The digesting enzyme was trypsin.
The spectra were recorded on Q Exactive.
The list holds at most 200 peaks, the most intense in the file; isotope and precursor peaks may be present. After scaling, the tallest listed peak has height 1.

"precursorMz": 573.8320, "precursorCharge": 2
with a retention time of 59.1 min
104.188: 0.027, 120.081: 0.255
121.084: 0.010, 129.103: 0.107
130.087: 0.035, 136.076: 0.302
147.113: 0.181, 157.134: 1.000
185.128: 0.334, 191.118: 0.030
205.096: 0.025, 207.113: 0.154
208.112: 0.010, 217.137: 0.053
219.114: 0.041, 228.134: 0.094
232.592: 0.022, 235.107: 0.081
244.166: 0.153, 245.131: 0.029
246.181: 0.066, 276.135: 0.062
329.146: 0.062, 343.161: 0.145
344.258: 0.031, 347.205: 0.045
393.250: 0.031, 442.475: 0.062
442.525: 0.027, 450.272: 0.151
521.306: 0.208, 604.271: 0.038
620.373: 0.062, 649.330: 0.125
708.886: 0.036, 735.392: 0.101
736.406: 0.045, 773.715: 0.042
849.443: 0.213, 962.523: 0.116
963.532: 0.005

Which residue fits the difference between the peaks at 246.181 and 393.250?
Peak-to-peak difference 147.069; matches phenylalanine (F), residue mass 147.068.

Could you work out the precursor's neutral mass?
That works out to 1145.649 Da: (m/z − 1.00728) × 2.

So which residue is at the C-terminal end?
Residue: lysine (K).

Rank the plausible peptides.
AILNDVAGFVK, 99%

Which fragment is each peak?
157.134 (a2) | 185.128 (b2) | 120.081 (immonium F) | 849.443 (y8) | 521.306 (y5) | 147.113 (y1) | 450.272 (y4) | 343.161 (int LND) | 962.523 (y9) | 129.103 (y1-H2O) | 735.392 (y7) | 228.134 (int LN) | 246.181 (y2) | 276.135 (int AGF) | 329.146 (int NDV) | 620.373 (y6) | 736.406 (b8-H2O) | 130.087 (y1-NH3) | 393.250 (y3) | 205.096 (int GF) | 121.084 (immonium F+i) | 963.532 (y9+i)

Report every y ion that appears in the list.
y1, y2, y3, y4, y5, y6, y7, y8 and y9.

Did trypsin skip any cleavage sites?
None present.

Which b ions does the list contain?
b2.